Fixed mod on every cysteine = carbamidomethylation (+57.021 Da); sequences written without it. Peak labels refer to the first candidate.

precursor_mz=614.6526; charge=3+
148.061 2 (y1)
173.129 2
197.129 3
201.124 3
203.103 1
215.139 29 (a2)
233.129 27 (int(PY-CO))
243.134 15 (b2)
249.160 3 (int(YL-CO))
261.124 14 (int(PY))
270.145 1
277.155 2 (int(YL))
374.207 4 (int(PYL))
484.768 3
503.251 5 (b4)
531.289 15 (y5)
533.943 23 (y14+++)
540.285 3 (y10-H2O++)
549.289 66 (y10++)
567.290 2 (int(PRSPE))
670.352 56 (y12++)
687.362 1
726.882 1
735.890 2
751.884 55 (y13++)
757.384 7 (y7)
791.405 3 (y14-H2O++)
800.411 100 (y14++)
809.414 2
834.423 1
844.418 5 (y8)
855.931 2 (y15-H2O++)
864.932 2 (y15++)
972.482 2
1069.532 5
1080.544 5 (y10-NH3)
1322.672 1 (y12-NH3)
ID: LEPYLEPRSPEARGVE (confident)
Modified residues: none; Calculated monoisotopic mass: 1840.9319 Da; Precursor mass error: +2.2 ppm; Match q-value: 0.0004

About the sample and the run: Peptides analyzed as is, no protease digest. Acquired on Q Exactive.